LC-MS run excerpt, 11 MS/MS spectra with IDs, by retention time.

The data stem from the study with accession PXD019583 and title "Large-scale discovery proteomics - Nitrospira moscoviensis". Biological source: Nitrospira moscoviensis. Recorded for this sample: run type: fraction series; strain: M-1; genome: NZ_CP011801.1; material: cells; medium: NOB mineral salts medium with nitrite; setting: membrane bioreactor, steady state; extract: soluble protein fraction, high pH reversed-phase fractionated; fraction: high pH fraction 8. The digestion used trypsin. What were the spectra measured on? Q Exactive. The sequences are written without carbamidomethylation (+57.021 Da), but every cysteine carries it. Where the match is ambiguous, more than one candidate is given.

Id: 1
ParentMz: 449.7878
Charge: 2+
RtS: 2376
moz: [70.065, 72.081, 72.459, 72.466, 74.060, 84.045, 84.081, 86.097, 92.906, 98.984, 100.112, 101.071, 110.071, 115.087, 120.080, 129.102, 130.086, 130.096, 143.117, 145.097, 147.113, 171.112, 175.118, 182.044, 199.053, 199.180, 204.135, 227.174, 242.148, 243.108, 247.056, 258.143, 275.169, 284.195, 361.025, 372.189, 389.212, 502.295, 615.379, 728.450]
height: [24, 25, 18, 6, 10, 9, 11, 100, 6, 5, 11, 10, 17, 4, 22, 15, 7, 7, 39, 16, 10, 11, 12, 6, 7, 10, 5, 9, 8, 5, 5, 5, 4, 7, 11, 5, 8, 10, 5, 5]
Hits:
* GIILLNQK (very high)
Calculated mass: 897.5648 Da | Bond coverage: 6 of 7 | Measured neutral mass: 897.561 Da
Fragment ions:
| m/z | ion |
|---|---|
| 84.045 | immonium Q-NH3 |
| 84.081 | immonium K-NH3 |
| 86.097 | immonium L/I |
| 101.071 | immonium Q |
| 129.102 | y1-H2O+ |
| 130.086 | y1-NH3+ |
| 143.117 | a2+ |
| 147.113 | y1+ |
| 171.112 | b2+ |
| 199.180 | int(II-CO) |
| 227.174 | int(II) |
| 243.108 | int(NQ) |
| 258.143 | y2-NH3+ |
| 275.169 | y2+ |
| 284.195 | b3+ |
| 372.189 | y3-NH3+ |
| 389.212 | y3+ |
| 502.295 | y4+ |
| 615.379 | y5+ |

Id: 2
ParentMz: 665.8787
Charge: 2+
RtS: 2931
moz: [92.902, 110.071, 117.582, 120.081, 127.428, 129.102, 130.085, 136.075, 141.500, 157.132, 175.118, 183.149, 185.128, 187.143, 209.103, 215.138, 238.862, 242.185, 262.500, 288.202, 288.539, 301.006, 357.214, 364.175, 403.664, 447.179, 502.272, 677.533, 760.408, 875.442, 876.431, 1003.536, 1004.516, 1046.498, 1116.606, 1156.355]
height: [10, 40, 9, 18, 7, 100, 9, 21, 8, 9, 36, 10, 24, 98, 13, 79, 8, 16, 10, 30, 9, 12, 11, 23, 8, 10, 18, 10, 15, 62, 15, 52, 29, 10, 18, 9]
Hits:
* TIIKDELTEIR (very high)
Calculated mass: 1329.7504 Da | Bond coverage: 5 of 10 | Measured neutral mass: 1329.743 Da
Fragment ions:
| m/z | ion |
|---|---|
| 175.118 | y1+ |
| 187.143 | a2+ |
| 215.138 | b2+ |
| 242.185 | int(IK) |
| 288.202 | y2+ |
| 357.214 | int(IKD) |
| 502.272 | y8++ |
| 875.442 | y7+ |
| 1003.536 | y8+ |

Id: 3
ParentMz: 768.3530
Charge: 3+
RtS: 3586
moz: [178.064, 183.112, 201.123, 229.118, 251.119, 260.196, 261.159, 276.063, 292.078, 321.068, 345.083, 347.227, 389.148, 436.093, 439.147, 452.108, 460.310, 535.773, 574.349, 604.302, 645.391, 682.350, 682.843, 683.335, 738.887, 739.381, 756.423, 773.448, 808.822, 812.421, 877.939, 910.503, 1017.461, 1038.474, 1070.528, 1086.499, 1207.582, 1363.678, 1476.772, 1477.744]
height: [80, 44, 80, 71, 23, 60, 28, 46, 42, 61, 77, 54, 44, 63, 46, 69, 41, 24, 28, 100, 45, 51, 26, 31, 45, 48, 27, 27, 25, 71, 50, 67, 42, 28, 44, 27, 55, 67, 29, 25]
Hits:
* IDCCMFIGVHCHQANLSLK (very high)
Calculated mass: 2302.0479 Da | Bond coverage: 15 of 18 | Measured neutral mass: 2302.037 Da
Fragment ions:
| m/z | ion |
|---|---|
| 201.123 | a2+ |
| 229.118 | b2+ |
| 260.196 | y2+ |
| 261.159 | int(FI) |
| 276.063 | int(DC) |
| 292.078 | int(CM) |
| 321.068 | int(CC) |
| 347.227 | y3+ |
| 389.148 | b3+ |
| 436.093 | int(DCC) |
| 439.147 | int(CMF) |
| 452.108 | int(CCM) |
| 460.310 | y4+ |
| 535.773 | y9++ |
| 574.349 | y5+ |
| 604.302 | y10++ |
| 645.391 | y6+ |
| 682.350 | y12++ |
| 738.887 | y13++ |
| 756.423 | y7-NH3+ |
| 773.448 | y7+ |
| 812.421 | y14++ |
| 877.939 | y15++ |
| 910.503 | y8+ |
| 1070.528 | y9+ |
| 1207.582 | y10+ |
| 1363.678 | y12+ |
| 1476.772 | y13+ |

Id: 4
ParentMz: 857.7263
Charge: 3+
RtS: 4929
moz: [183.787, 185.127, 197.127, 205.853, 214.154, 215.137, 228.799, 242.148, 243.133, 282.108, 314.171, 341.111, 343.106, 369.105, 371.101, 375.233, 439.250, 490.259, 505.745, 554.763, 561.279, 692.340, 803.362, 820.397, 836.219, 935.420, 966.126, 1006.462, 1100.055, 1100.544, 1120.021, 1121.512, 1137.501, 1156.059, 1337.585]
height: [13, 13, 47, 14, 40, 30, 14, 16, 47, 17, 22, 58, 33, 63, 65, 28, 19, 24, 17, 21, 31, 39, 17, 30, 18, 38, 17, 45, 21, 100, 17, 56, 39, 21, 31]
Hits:
* IEAAVHENEQIEAMADQMADTVR (very high)
Calculated mass: 2570.1741 Da | Bond coverage: 11 of 22 | Measured neutral mass: 2570.157 Da
Fragment ions:
| m/z | ion |
|---|---|
| 215.137 | a2+ |
| 242.148 | int(AAV) |
| 243.133 | b2+ |
| 314.171 | b3+ |
| 375.233 | y3+ |
| 490.259 | y4+ |
| 692.340 | y6+ |
| 803.362 | y7-NH3+ |
| 820.397 | y7+ |
| 935.420 | y8+ |
| 1006.462 | y9+ |
| 1121.512 | b10+ |
| 1137.501 | y10+ |
| 1337.585 | y12+ |

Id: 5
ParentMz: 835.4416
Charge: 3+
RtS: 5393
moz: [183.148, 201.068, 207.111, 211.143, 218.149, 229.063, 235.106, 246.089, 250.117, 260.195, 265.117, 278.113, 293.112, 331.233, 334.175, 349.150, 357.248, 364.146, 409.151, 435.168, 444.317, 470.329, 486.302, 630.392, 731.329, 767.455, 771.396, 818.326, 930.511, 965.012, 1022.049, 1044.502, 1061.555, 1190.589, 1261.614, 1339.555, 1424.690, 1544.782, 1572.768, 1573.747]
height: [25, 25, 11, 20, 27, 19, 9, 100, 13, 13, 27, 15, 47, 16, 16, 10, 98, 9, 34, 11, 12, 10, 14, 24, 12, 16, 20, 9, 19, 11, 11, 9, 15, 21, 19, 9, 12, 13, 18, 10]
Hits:
* AVYELSYELNNRPEWVAIPLK (high)
Calculated mass: 2503.3111 Da | Bond coverage: 5 of 20 | Measured neutral mass: 2503.303 Da
Fragment ions:
| m/z | ion |
|---|---|
| 260.195 | y2+ |
| 334.175 | b3+ |
| 357.248 | y3+ |
| 470.329 | y4+ |
| 965.012 | y16++ |
Apparently also in the isolation window: MNYAEMYHWLLAK, charge 2, m/z 835.39; its peaks: y2+ 218.149, b2+ 246.089, y3+ 331.233, b3+ 409.151, y4+ 444.317, y5+ 630.392, y6+ 767.455, y7+ 930.511, y8+ 1061.555, y9+ 1190.589, b10+ 1339.555, y11+ 1424.690

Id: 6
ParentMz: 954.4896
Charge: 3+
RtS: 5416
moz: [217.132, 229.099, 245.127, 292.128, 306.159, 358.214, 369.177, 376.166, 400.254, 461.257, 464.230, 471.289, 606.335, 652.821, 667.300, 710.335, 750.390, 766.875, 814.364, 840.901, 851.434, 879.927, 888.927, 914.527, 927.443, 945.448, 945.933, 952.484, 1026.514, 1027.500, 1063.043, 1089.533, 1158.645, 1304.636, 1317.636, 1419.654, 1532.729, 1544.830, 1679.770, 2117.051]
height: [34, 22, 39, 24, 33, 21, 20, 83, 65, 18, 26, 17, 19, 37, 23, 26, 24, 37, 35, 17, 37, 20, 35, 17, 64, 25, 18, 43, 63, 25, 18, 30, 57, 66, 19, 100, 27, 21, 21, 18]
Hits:
* AHGGVNMFLVYQPSTTPFGTTALAPGVK (high)
Calculated mass: 2860.4582 Da | Bond coverage: 9 of 27 | Measured neutral mass: 2860.447 Da
Fragment ions:
| m/z | ion |
|---|---|
| 400.254 | y4+ |
| 464.230 | b9++ |
| 471.289 | y5+ |
| 667.300 | b7+ |
| 814.364 | b8+ |
| 914.527 | y10+ |
| 927.443 | b9+ |
| 1026.514 | b10+ |
| 1158.645 | y12+ |
| 1317.636 | b12+ |
| 1544.830 | y16+ |

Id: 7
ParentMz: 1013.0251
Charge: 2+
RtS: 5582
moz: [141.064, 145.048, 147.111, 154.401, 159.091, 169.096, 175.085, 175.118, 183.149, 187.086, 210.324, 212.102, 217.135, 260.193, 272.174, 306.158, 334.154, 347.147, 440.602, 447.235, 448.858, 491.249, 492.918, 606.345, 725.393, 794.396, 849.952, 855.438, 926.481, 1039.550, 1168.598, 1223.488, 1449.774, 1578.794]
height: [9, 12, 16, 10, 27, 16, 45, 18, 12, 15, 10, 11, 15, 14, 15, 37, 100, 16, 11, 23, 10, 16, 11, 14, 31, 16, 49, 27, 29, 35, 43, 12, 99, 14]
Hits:
* FWLEPAIELAHNSGLTAR (high)
Calculated mass: 2024.0480 Da | Bond coverage: 8 of 17 | Measured neutral mass: 2024.036 Da
Fragment ions:
| m/z | ion |
|---|---|
| 159.091 | immonium W |
| 169.096 | int(PA) |
| 175.118 | y1+ |
| 306.158 | a2+ |
| 334.154 | b2+ |
| 447.235 | b3+ |
| 725.393 | y14++ |
| 855.438 | y8+ |
| 926.481 | y9+ |
| 1039.550 | y10+ |
| 1168.598 | y11+ |
| 1449.774 | y14+ |
| 1578.794 | y15+ |

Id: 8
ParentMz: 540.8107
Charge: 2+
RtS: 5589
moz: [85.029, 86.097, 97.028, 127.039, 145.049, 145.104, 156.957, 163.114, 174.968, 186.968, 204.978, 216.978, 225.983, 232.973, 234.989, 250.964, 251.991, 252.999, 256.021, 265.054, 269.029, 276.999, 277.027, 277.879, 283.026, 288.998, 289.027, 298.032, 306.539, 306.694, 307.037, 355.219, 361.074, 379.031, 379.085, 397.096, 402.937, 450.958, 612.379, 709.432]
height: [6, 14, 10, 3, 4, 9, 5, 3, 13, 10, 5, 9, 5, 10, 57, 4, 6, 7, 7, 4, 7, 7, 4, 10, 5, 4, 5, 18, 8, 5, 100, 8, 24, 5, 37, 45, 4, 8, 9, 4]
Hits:
* [-17.0265]-QFLPPLINR (high)
Calculated mass: 1079.6128 Da | Bond coverage: 2 of 8 | Measured neutral mass: 1079.607 Da
Fragment ions:
| m/z | ion |
|---|---|
| 86.097 | immonium L/I |
| 306.694 | y5++ |
| 355.219 | y6++ |
| 612.379 | y5+ |
| 709.432 | y6+ |

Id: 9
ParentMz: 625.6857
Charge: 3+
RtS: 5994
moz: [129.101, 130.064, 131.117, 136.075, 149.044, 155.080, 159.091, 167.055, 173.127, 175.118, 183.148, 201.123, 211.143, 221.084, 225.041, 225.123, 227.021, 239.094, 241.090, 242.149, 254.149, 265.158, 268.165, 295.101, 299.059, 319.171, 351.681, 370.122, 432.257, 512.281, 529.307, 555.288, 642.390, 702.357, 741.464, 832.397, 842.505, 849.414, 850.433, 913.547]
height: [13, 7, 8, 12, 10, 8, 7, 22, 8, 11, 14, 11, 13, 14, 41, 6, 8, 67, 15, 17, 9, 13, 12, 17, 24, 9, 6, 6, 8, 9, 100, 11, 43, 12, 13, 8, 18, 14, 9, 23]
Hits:
* LQANQFFIATVLPLSGR (very high)
Calculated mass: 1874.0414 Da | Bond coverage: 12 of 16 | Measured neutral mass: 1874.035 Da
Fragment ions:
| m/z | ion |
|---|---|
| 173.127 | int(TV-CO) |
| 175.118 | y1+ |
| 183.148 | int(LP-CO) |
| 201.123 | int(TV) |
| 211.143 | int(LP) |
| 225.123 | b2-NH3+ |
| 242.149 | b2+ |
| 265.158 | y5++ |
| 319.171 | y3+ |
| 432.257 | y4+ |
| 512.281 | y5-NH3+ |
| 529.307 | y5+ |
| 555.288 | b5+ |
| 642.390 | y6+ |
| 702.357 | b6+ |
| 741.464 | y7+ |
| 832.397 | b7-NH3+ |
| 842.505 | y8+ |
| 849.414 | b7+ |
| 913.547 | y9+ |

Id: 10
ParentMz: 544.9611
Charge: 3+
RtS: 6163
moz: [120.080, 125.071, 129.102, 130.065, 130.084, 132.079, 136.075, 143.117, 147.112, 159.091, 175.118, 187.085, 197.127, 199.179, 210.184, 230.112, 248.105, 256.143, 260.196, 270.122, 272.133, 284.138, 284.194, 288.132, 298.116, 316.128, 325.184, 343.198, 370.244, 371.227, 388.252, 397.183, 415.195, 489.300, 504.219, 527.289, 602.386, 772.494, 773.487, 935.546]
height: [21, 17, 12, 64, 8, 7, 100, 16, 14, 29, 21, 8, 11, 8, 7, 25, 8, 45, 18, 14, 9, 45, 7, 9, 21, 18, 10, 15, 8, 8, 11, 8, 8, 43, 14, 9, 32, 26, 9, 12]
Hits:
* EWVPWYGLITQLK (very high)
Calculated mass: 1631.8712 Da | Bond coverage: 9 of 12 | Measured neutral mass: 1631.861 Da
Fragment ions:
| m/z | ion |
|---|---|
| 129.102 | y1-H2O+ |
| 130.084 | y1-NH3+ |
| 136.075 | immonium Y |
| 147.112 | y1+ |
| 159.091 | immonium W |
| 197.127 | int(VP) |
| 230.112 | int(TQ) |
| 256.143 | int(PW-CO) |
| 260.196 | y2+ |
| 284.138 | int(PW) |
| 284.194 | int(GLI) |
| 288.132 | a2+ |
| 298.116 | b2-H2O+ |
| 316.128 | b2+ |
| 325.184 | int(ITQ-H2O) |
| 343.198 | int(ITQ) |
| 370.244 | y3-H2O+ |
| 371.227 | y3-NH3+ |
| 388.252 | y3+ |
| 397.183 | b3-H2O+ |
| 415.195 | b3+ |
| 489.300 | y4+ |
| 504.219 | int(PWYG) |
| 602.386 | y5+ |
| 772.494 | y7+ |
| 935.546 | y8+ |

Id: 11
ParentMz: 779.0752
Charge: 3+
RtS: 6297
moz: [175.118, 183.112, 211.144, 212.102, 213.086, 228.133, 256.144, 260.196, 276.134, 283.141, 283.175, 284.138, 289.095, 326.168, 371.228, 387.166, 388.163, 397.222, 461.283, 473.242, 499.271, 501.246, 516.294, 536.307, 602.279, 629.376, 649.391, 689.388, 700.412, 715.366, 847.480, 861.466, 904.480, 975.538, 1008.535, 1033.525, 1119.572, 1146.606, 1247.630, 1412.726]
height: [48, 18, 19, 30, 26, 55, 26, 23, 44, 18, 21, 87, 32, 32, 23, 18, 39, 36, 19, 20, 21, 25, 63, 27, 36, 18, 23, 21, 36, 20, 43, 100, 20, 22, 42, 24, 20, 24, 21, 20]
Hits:
* GAVQATPWIFQQFPDLFEIK (high)
Calculated mass: 2334.2049 Da | Bond coverage: 7 of 19 | Measured neutral mass: 2334.204 Da
Fragment ions:
| m/z | ion |
|---|---|
| 228.133 | b3+ |
| 260.196 | y2+ |
| 326.168 | int(PDL) |
| 371.228 | y3-H2O+ |
| 397.222 | int(PWI) |
| 473.242 | int(FPDL) |
| 501.246 | int(QQFP) |
| 536.307 | y4+ |
| 602.279 | int(PDLFE) |
| 649.391 | y5+ |
| 715.366 | int(PDLFEI) |
| 861.466 | y7+ |
| 904.480 | y14++ |
| 1008.535 | y8+ |
| 1119.572 | y9-NH3+ |
| 1247.630 | y10-NH3+ |